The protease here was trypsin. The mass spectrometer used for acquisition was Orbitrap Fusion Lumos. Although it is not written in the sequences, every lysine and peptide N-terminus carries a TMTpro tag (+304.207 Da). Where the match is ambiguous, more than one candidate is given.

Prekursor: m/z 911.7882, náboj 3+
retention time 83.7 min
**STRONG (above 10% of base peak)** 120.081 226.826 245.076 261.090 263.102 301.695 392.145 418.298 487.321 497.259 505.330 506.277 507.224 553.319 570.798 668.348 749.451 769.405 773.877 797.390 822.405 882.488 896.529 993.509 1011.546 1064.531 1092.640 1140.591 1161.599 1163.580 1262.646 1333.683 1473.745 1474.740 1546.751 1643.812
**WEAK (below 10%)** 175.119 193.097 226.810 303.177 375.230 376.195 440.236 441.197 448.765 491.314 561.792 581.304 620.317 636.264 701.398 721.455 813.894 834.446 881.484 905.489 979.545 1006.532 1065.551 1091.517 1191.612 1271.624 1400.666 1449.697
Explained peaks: 175.12 y1 +R; 303.18 y3 +GA; 440.24 y4 +H; 553.32 y5 +I; 668.35 y6 +D; 797.39 y7 +E; 993.51 y9 +PV; 497.26 y9^2; 1161.60 y11 +PA; 581.30 y11^2; 1262.65 y12 +T; 1333.68 y13 +A; 418.30 b1 +L; 505.33 b2 +S; 749.45 b4 +PF; 1011.55 b6 +FD; 1140.59 b7 +E; 1271.62 b8 +M; 1400.67 b9 +Q[Deamidated]; 487.32 b2-18; 721.46 a4; 245.08 internal DE; 261.09 internal EM; 263.10 internal FD; 392.15 internal FDE; 441.20 internal PVED; 507.22 internal PFFD; 636.26 internal PFFDE; 120.08 immonium F
Sequences that fit: {"LSPFFDEMQ[Deamidated]ATPAPVEDIHGAR": "98%"}
Modified residues: deamidation on Q9; Share of listed intensity explained: 53%; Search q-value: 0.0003; Observed mass: 2732.343 Da; Residues the ladder does not order: P3-F4, F5-D6, P12-A13, P14-V15, G20-A21